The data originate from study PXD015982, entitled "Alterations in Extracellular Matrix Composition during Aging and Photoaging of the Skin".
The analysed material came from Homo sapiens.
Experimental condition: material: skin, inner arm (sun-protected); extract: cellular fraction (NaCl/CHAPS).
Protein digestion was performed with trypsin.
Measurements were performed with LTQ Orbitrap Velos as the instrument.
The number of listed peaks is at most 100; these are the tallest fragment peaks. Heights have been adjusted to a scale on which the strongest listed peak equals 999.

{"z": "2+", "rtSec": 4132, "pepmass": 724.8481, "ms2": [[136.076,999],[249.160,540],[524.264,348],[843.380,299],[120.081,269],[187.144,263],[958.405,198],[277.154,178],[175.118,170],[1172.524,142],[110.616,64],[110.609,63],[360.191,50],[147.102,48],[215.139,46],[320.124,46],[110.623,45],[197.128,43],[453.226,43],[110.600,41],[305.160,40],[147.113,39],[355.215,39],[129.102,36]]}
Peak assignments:
175.12	y1
453.23	y3
524.26	y4
843.38	y7
958.41	y8
277.15	b2
305.16	y2-17
360.19	b3-18
249.16	a2
187.14	internal LT-28
197.13	internal LT-18
215.14	internal LT
320.12	internal DGF
120.08	immonium F
136.08	immonium Y
Assignment: YLTLDGFDAMFR, 0.99
Modifications: none
Calculated mass: 1447.6806 Da
Error: +0.7 ppm
Protein match: Cytoplasmic FMR1-interacting protein 1 (CYFIP1, Q7L576)
Protein's organism: Homo sapiens
Order not fixed by the main ion series: Y1-L2, T3-L4, G6-D8, M10-F11